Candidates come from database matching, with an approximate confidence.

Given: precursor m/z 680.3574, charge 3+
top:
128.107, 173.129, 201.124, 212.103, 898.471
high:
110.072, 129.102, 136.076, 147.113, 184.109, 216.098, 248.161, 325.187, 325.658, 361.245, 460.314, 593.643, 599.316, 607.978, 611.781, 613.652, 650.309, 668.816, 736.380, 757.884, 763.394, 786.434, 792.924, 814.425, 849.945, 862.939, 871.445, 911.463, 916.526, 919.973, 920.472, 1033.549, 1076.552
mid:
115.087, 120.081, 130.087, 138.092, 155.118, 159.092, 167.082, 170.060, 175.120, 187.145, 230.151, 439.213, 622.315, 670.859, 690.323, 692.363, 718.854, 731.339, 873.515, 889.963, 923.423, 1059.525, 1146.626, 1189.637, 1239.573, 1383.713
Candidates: {"VTPNLMGHLC[Carbamidomethyl]GNQ[Deamidated]RVLTK": "75%", "VTPNLMGHLC[Carbamidomethyl]GN[Deamidated]QRVLTK": "20%"}
Localization is not certain.
Protein: Extracellular matrix protein 1 (ECM1, Q16610)
What each peak is for the leading candidate:
173.129 a2
212.103 internal PN
201.124 b2
361.245 y3
248.161 y2
920.472 y16^2 isotope
325.187 internal PNL
613.652 y16^3
460.314 y4
650.309 internal PNLMGH
147.113 y1
129.102 y1-H2O
919.973 y16^2
871.445 y15^2
1076.552 y9
911.463 y16-NH3^2
110.072 imm. H
814.425 y14^2
757.884 y13^2
916.526 y8
862.939 y15-NH3^2
184.109 internal PN-CO
130.087 y1-NH3
1059.525 y9-NH3
1189.637 y10
692.363 y12^2
1383.713 y12
230.151 y2-H2O
439.213 internal LMGH

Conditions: The biological source of the sample is Homo sapiens. The sample: material: stimulated saliva; extract: LysC and trypsin digest; method: nano-LC C18 reversed phase, Q Exactive HF, top12 DDA HCD. Peptides were produced with trypsin as the protease. The data were collected using HCD fragmentation.